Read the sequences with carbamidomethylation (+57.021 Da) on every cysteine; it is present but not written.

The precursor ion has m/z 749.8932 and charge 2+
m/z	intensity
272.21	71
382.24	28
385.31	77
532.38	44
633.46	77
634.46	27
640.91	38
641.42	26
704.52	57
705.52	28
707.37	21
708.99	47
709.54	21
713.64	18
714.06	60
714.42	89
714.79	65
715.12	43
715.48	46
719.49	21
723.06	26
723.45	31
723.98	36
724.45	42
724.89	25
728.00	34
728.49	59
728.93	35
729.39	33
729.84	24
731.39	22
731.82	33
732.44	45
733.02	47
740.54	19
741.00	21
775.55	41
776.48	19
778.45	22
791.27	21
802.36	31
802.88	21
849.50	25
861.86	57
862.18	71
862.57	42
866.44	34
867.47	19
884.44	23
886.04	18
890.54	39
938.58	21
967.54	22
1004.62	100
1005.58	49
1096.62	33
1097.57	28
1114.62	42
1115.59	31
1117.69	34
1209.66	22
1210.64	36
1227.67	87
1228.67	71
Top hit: AFYINDAATFLPR
ID confidence: secure, 99%
Mods: none | Molecular formula: C71H103N17O19 | Precursor error: +6.8 ppm | Intensity explained: 52% | Cleavage: one end was not made by the enzyme
Explained peaks:
272.21	71	y2
382.24	28	b3
385.31	77	y3
532.38	44	y4
633.46	77	y5
634.46	27	y5 isotope
640.91	38	y11++
641.42	26	?
704.52	57	y6
705.52	28	y6 isotope
707.37	21	b6-NH3
708.99	47	?
709.54	21	?
713.64	18	?
714.06	60	?
714.42	89	y12++
714.79	65	?
715.12	43	?
715.48	46	?
719.49	21	?
723.06	26	?
723.45	31	?
723.98	36	?
724.45	42	b6
724.89	25	?
728.00	34	?
728.49	59	?
728.93	35	?
729.39	33	?
729.84	24	?
731.39	22	?
731.82	33	?
732.44	45	?
733.02	47	?
740.54	19	?
741.00	21	parent-H2O++
775.55	41	y7
776.48	19	y7 isotope
778.45	22	b7-NH3
791.27	21	?
802.36	31	?
802.88	21	?
849.50	25	b8-NH3
861.86	57	?
862.18	71	?
862.57	42	?
866.44	34	b8
867.47	19	b8 isotope
884.44	23	?
886.04	18	?
890.54	39	y8
938.58	21	?
967.54	22	b9
1004.62	100	y9
1005.58	49	y9 isotope
1096.62	33	b10-H2O
1097.57	28	?
1114.62	42	b10
1115.59	31	b10 isotope
1117.69	34	y10
1209.66	22	b11-H2O
1210.64	36	?
1227.67	87	b11
1228.67	71	b11 isotope

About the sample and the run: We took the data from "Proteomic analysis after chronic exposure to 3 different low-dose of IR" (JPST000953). Conditions of this sample: organism: Oryzias latipes; material: whole body. Proteins were proteolysed with trypsin. Fragments were measured at unit resolution, so match them within 0.5 m/z.